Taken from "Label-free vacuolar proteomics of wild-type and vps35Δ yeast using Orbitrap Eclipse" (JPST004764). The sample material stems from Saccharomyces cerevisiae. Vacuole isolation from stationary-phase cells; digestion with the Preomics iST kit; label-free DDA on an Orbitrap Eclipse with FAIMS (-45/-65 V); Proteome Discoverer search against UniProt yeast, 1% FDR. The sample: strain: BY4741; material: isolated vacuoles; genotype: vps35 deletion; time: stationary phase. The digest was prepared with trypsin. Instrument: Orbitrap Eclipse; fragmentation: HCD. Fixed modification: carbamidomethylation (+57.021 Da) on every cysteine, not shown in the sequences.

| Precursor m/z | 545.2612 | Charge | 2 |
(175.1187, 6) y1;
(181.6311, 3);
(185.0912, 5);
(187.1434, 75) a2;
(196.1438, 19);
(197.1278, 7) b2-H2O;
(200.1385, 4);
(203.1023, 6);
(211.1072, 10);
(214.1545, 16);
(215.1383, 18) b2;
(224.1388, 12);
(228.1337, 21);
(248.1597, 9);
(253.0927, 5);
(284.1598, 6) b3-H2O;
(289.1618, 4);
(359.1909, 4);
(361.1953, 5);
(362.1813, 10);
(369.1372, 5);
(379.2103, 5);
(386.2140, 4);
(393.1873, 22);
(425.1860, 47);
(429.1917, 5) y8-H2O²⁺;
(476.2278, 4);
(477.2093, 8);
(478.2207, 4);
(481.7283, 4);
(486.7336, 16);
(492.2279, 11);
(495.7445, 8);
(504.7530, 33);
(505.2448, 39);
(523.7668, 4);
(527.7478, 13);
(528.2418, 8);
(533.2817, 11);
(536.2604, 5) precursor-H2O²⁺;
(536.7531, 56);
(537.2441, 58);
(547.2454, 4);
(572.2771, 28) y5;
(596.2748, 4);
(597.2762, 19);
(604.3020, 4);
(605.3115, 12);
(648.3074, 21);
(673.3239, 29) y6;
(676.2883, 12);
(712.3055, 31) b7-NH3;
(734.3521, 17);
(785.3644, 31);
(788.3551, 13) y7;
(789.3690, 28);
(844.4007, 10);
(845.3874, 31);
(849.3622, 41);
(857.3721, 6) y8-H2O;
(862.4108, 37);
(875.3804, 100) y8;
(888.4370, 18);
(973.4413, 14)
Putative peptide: TLSDTPNGER, 0.99
Mods: none | Theoretical neutral mass: 1088.5098 Da | Precursor mass error: -1.8 ppm | Share of listed intensity explained: 29% | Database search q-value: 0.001 | Organism: Saccharomyces cerevisiae | Neutral mass: 1088.508 Da
Apparently also in the isolation window: VQQELDETK (2+, m/z 545.27): b2 228.1337, y2 248.1597, y4 492.2279, y5 605.3115, y6 734.3521, y7 862.4108